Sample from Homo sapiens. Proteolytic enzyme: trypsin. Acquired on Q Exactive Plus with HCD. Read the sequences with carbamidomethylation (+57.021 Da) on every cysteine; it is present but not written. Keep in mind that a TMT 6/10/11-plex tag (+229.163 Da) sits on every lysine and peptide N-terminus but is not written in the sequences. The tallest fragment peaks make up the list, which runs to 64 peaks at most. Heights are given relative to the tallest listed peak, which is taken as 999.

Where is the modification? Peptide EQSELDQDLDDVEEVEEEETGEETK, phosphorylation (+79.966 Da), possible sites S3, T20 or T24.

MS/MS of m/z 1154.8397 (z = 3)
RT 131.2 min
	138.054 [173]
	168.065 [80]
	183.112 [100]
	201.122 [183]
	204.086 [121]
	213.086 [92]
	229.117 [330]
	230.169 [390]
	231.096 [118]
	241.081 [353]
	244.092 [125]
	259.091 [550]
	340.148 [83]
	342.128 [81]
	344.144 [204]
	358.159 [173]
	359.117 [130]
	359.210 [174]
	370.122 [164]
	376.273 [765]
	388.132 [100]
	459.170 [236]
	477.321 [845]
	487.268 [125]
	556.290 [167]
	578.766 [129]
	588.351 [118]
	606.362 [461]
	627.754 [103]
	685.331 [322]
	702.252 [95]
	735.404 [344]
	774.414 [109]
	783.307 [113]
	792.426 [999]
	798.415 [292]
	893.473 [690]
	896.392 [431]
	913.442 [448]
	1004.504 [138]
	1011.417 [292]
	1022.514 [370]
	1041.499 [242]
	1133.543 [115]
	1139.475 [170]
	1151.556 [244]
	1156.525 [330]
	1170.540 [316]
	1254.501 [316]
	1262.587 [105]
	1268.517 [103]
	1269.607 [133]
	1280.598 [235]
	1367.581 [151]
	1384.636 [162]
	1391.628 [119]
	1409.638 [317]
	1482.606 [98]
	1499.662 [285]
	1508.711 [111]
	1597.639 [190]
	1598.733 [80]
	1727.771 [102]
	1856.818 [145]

Site assignment: S3 (EQS[+79.9663]ELDQDLDDVEEVEEEETGEETK). For y(6) at 893.473, b(5) at 896.392 and y(7) at 1022.514, S3 gives a match and placement on T20 gives none. The site that agrees with y(2) at 477.321, y(5) at 792.426 and y(6) at 893.473 is S3 and not T24.

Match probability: 99%
Peaks accounted for: 201.122 -> LD-28 internal; 213.086 -> ET-18 internal; 229.117 -> LD internal; 230.169 -> tag ion; 231.096 -> ET internal; 241.081 -> EE-18 internal; 244.092 -> DQ internal; 259.091 -> EE internal; 340.148 -> ELD-18 internal; 344.144 -> DLD internal; 358.159 -> ELD internal; 359.117 -> DQD internal; 359.210 -> b(1); 370.122 -> EEE-18 internal; 376.273 -> y(1); 388.132 -> EEE internal; 459.170 -> DLDD internal; 477.321 -> y(2); 487.268 -> b(2); 556.290 -> b(3)-98; 588.351 -> y(3)-18; 606.362 -> y(3); 685.331 -> b(4)-98; 735.404 -> y(4); 774.414 -> y(5)-18; 783.307 -> b(4); 792.426 -> y(5); 798.415 -> b(5)-98; 893.473 -> y(6); 896.392 -> b(5); 913.442 -> b(6)-98; 1004.504 -> y(7)-18; 1011.417 -> b(6); 1022.514 -> y(7); 1041.499 -> b(7)-98; 1133.543 -> y(8)-18; 1139.475 -> b(7); 1151.556 -> y(8); 1156.525 -> b(8)-98; 1254.501 -> b(8); 1262.587 -> y(9)-18; 1269.607 -> b(9)-98; 1280.598 -> y(9); 1367.581 -> b(9); 1384.636 -> b(10)-98; 1391.628 -> y(10)-18; 1409.638 -> y(10); 1482.606 -> b(10); 1499.662 -> b(11)-98; 1508.711 -> y(11); 1597.639 -> b(11); 1598.733 -> b(12)-98; 1727.771 -> b(13)-98; 1856.818 -> b(14)-98